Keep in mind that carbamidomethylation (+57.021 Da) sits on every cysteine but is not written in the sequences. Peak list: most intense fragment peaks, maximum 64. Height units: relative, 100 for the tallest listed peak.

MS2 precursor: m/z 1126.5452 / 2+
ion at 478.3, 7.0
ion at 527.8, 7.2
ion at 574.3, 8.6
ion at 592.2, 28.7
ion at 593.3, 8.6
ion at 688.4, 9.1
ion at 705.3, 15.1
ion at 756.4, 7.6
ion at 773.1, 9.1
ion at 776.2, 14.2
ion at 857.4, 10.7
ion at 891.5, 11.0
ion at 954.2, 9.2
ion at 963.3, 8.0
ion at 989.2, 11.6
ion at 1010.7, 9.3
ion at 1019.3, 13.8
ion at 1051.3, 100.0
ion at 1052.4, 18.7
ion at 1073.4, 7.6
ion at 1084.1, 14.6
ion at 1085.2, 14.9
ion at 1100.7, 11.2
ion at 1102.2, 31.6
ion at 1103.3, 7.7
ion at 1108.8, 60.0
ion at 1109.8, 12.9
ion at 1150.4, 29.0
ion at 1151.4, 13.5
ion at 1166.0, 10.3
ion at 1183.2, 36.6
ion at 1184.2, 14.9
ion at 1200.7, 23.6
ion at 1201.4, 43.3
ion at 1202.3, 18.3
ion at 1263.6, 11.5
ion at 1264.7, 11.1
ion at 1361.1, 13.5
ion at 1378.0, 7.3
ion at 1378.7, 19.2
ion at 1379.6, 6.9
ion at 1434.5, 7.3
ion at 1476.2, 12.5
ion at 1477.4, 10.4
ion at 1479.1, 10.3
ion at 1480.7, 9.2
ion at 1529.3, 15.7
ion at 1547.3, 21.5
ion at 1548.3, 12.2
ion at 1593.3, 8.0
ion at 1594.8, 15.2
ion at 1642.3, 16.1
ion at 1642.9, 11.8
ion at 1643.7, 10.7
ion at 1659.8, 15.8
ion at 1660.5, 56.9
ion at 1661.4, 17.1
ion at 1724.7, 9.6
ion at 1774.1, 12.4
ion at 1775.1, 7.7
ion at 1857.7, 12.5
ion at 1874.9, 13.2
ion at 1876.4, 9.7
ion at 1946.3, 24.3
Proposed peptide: TILEAMNTDLVCDAINTAMR
ID confidence: 0.99
Competing matches: none close
Molecular formula: C92H158N26O33S3; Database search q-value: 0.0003; Source protein: NIF system FeS cluster assembly NifU N-terminal domain-containing protein (Amuc_1902, B2UNK0); Residues: 95-114; Organism: Akkermansia muciniphila; Residues whose order the peaks leave open: T1-I2, E4-A5, M6-N7, T17-R20
Labelled peaks:
478.3: y_4+
592.2: y_5+
593.3: y_5+ isotope
705.3: y_6+
756.4: b_7-NH3+
773.1: b_7+
776.2: y_7+
857.4: b_8-NH3+
891.5: y_8+
963.3: y_17++
989.2: b_9+
1019.3: y_18++
1051.3: y_9+
1052.4: y_9+ isotope
1102.2: b_10+
1103.3: b_10+ isotope
1150.4: y_10+
1151.4: y_10+ isotope
1201.4: b_11+
1202.3: b_11+ isotope
1263.6: y_11+
1264.7: y_11+ isotope
1378.7: y_12+
1379.6: y_12+ isotope
1547.3: b_14+
1548.3: b_14+ isotope
1643.7: b_15-NH3+
1660.5: b_15+
1661.4: b_15+ isotope
1724.7: y_15+
1857.7: b_17-H2O+

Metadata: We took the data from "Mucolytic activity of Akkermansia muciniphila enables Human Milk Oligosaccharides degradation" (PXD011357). Sample species: Akkermansia muciniphila ATCC BAA-835. Conditions of this sample: strain: Muc T (ATCC BAA-835); material: cells; genotype: wild type; medium: basal medium with 0.5% purified mucin; time: 15 h. Enzyme: trypsin. For these measurements the instrument was LTQ Orbitrap and fragmentation was done by CID. Fragment m/z values are accurate only to about 0.5.